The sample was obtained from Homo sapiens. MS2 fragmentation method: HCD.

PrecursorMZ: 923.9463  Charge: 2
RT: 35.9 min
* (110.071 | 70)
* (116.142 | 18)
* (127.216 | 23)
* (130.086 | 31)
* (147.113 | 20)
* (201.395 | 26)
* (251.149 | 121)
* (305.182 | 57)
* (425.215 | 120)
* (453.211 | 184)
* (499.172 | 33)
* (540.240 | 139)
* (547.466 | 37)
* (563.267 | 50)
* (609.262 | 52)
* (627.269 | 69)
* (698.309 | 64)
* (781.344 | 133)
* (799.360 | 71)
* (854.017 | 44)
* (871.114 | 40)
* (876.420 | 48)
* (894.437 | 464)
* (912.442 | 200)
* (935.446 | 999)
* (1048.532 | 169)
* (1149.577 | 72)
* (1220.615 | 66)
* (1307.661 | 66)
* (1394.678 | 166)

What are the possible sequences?
SDLHSSATIPFQEEGTK
Match probability: 99%

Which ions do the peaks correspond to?
imm H (110.07), y1-17 (130.09), y1 (147.11), int. LH (251.15), y3 (305.18), a4 (425.22), b4 (453.21), b5 (540.24), y5 (563.27), b6-18 (609.26), b6 (627.27), b7 (698.31), b8-18 (781.34), b8 (799.36), b9-18 (894.44), b9 (912.44), y8 (935.45), y9 (1048.53), y10 (1149.58), y11 (1220.62), y13 (1394.68)